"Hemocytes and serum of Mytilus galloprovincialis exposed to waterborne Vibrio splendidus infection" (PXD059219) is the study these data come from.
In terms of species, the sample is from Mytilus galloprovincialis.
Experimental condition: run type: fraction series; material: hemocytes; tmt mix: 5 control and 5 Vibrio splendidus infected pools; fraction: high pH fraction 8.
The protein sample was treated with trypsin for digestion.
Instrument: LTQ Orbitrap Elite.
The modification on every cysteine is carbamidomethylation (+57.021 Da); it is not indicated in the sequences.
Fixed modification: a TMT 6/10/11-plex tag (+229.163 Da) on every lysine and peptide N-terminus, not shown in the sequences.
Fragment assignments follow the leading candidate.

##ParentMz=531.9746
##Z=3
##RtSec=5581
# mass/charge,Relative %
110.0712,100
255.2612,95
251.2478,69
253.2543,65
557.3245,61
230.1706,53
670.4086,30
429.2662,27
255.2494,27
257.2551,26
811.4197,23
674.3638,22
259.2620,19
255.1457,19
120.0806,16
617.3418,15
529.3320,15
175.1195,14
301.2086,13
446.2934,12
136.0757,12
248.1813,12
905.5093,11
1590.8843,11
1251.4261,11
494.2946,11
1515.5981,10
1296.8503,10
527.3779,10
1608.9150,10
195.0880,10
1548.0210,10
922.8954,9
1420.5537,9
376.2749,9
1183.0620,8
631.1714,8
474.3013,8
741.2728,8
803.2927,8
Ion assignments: 175.1195 y1 +R, 617.3418 y5, 674.3638 y6 +G, 811.4197 y7 +H, 301.2086 b1 +A, 429.2662 b2 +Q, 557.3245 b3 +Q, 670.4086 b4 +I, 255.1457 y2-17, 529.3320 a3, 110.0712 immonium H, 120.0806 immonium F, 230.1706 whole tag
Match: AQQILHGPFTPR (99%)
Modifications: only the fixed ones
Calculated monoisotopic mass: 1592.8990 Da
Error: +1.9 ppm
Explained intensity: 44%
Protein: Rho GTPase-activating protein 12/27 (MGAL_10B060470, A0A8B6E9F3)
Position in protein: 267-278
Neutral mass: 1592.902 Da
Residues whose order the peaks leave open: P8-P11